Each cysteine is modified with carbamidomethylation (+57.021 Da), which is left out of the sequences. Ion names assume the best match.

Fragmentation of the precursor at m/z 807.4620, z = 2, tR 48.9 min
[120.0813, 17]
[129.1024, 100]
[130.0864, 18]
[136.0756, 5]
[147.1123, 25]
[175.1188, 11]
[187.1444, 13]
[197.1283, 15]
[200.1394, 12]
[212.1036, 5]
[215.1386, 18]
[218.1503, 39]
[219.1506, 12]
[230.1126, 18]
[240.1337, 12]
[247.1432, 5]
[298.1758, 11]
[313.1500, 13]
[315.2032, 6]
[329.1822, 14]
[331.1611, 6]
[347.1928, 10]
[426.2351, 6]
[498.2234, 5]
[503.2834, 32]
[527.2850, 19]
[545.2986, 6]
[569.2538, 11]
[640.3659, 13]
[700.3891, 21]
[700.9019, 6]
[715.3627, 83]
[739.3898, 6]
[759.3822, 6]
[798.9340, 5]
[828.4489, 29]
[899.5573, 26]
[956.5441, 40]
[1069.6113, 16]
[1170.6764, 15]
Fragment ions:
147.11: y1 +K
218.15: y2 +A
347.19: y3 +E
503.28: y5 +GV
715.36: y7 +PD
828.45: y8 +I
956.54: y9 +K
1170.68: y11 +TI
700.39: y13++ +TQ
215.14: b2 +LT
545.30: b5 +TQT
899.56: b8 +IKI
129.10: y1-H2O
130.09: y1-NH3
200.14: y2-H2O
329.18: y3-H2O
197.13: b2-H2O
298.18: b3-H2O
426.24: b4-H2O
527.29: b5-H2O
640.37: b6-H2O
187.14: a2
212.10: int(TQ-H2O)
230.11: int(TQ)
313.15: int(TTQ-H2O)
331.16: int(TTQ)
498.22: int(PDGVE)
569.25: int(PDGVEA)
Suggested sequence: LTTQTIKIPDGVEAK (99%)
Intensity explained: 85%; Backbone bonds with an ion: 10 of 14; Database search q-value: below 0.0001; Precursor neutral mass: 1612.909 Da; Stretches of unproven order: L1-T2, T3-Q4, P9-D10, G11-V12

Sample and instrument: The sample was prepared from Dreissena polymorpha. Cleaved with trypsin. The spectra were recorded on Q Exactive.